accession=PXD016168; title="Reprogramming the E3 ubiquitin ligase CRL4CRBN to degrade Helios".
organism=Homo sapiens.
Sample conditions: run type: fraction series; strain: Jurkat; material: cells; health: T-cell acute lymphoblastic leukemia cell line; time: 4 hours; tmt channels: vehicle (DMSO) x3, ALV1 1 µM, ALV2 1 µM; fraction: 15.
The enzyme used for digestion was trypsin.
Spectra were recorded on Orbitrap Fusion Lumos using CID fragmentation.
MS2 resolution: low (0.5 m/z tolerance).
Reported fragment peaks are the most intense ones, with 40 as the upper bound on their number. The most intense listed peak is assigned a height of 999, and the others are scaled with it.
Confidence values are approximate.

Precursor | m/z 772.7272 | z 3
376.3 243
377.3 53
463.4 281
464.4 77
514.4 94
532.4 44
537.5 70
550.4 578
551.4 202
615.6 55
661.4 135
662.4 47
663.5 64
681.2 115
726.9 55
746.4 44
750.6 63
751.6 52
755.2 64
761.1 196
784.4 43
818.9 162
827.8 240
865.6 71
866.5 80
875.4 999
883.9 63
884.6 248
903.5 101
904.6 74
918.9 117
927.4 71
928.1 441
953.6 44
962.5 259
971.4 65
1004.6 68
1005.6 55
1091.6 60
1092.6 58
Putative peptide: [TMT6plex]-SSQEIETSSC[Carbamidomethyl]LDSLSSK[TMT6plex]
Estimated confidence: 99%
Competing matches: none in contention
Theoretical neutral mass: 2315.1568 Da; Error: +1.3 ppm; Intensity explained: 40%; Cleavages seen: 9 of 16; Residues whose order the peaks leave open: S1-E4, I5-E6, S9-L11, S16-K17
Explained peaks:
ion	m/z
y3	550.4
y2	463.4
y1 or a2	376.3
y3 isotope	551.4
b4	661.4
b6	903.5
b3-H2O	514.4
y2 isotope	464.4
b6 isotope	904.6
b15²⁺	927.4
y6	865.6
b8-H2O²⁺	537.5
b7	1004.6
y4	663.5
y5	750.6
b8	1091.6
b7 isotope	1005.6
b4 isotope	662.4